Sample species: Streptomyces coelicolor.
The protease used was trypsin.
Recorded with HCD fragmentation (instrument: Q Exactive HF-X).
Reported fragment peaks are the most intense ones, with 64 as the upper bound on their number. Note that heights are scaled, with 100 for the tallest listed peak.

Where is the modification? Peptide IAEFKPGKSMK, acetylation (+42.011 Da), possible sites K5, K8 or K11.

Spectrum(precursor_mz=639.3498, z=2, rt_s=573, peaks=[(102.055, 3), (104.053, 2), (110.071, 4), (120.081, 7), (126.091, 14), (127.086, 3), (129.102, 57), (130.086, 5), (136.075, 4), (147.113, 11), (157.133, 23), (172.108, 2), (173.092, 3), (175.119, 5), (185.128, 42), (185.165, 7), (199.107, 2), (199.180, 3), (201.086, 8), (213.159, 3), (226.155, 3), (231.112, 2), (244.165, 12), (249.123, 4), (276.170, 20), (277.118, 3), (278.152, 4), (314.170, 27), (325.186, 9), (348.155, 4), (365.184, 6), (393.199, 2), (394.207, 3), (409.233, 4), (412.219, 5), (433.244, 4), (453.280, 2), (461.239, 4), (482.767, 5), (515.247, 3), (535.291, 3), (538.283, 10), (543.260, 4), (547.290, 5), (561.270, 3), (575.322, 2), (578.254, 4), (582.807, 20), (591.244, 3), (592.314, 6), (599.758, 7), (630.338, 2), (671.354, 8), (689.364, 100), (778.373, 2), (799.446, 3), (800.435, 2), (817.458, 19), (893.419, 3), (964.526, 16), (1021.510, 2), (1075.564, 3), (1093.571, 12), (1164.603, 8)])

Ion(s) y4 at 535.291, y5 at 592.314 and y6 at 689.364: match for K8, no match for K5. Localization to K8 is in line with y1 at 147.113, y2 at 278.152 and y3 at 365.184; localization to K11 is not. The answer is K8, corresponding to IAEFKPGK(ac)SMK.

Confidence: 0.99
Interpreted peaks: imm E (102.055); imm M (104.053); imm F (120.081); imm K(ac)-NH3 (126.091); y1-H2O (129.102); y1-NH3 (130.086); y1 (147.113); a2 (157.133); internal AE-CO (173.092); b2 (185.128); internal AE (201.086); internal KP (226.155); internal EF-CO (249.123); internal FK (276.170); internal EF (277.118); y2 (278.152); b3 (314.170); internal PGK(ac) (325.186); y3-NH3 (348.155); y3 (365.184); y7 2+ (409.233); internal PGK(ac)S (412.219); a4 (433.244); internal KPGK(ac) (453.280); b4 (461.239); y8 2+ (482.767); y4 (535.291); y9-H2O 2+ (538.283); internal PGK(ac)SM (543.260); y9 2+ (547.290); y10 2+ (582.807); y5 (592.314); parent-H2O 2+ (630.338); y6-H2O (671.354); y6 (689.364); y7-H2O (799.446); y7-NH3 (800.435); y7 (817.458); y8 (964.526); y9-H2O (1075.564); y9 (1093.571); y10 (1164.603)